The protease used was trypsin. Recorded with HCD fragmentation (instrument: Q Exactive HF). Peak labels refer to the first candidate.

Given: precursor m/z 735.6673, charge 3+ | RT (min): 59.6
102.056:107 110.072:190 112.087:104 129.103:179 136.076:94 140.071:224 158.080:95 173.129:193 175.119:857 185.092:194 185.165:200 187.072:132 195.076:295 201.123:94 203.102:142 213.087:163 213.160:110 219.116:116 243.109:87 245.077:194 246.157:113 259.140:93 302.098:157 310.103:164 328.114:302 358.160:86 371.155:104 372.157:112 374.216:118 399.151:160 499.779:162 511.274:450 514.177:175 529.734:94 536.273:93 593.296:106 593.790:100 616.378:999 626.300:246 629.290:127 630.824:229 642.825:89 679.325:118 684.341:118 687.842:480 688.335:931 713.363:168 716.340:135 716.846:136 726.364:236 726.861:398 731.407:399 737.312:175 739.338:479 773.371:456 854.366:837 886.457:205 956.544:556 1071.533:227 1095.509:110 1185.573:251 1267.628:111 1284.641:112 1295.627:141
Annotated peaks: 175.119: y(1) +R; 246.157: y(2) +A; 374.216: y(3) +Q; 511.274: y(4) +H; 626.300: y(5) +D; 773.371: y(6) +F; 886.457: y(7) +I; 1071.533: y(9) +GQ; 536.273: y(9)++; 1185.573: y(10) +N; 593.296: y(10)++; 1284.641: y(11) +V; 642.825: y(11)++; 716.340: y(12)++ +M[Oxidation]; 1267.628: y(11)-NH3; 684.341: y(12)-CH4SO++; 213.087: b(2)-H2O; 328.114: b(3)-H2O; 399.151: b(4)-H2O; 514.177: b(5)-H2O; 102.056: a(1); 203.102: a(2); 302.098: int(DAD); 358.160: int(DEI); 110.072: immonium H; 112.087: immonium R-NH3; 716.846: y(12)++ M+1
Best candidate: ETDADEIM[Oxidation]VNGQIFDHQAR - 0.99
Modifications: oxidation on M8 | Formula: C91H141N27O35S | Error: -0.2 ppm | Bonds covered: 11 of 18